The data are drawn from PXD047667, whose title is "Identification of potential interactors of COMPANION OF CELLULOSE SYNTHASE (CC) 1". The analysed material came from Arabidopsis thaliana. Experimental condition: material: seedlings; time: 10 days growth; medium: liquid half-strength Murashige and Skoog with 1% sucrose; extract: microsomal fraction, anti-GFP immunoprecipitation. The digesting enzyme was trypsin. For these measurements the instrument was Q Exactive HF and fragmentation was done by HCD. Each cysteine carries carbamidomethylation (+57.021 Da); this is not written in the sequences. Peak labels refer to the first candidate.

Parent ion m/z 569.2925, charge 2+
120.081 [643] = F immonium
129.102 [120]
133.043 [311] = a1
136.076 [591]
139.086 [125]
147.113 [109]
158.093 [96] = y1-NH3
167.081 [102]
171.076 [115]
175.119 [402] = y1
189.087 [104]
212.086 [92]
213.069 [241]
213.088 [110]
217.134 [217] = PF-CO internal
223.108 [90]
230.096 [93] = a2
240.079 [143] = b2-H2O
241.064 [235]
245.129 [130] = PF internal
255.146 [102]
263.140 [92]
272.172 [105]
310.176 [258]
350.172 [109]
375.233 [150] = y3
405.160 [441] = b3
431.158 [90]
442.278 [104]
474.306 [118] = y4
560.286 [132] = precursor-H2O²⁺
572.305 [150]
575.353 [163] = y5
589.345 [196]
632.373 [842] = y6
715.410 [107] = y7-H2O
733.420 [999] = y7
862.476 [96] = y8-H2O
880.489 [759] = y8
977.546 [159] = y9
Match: CPFTGTVSIR
Estimated confidence: 0.99
Precursor error: +4.9 ppm
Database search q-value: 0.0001
Neutral mass: 1136.570 Da
Stretches of unproven order: S8-I9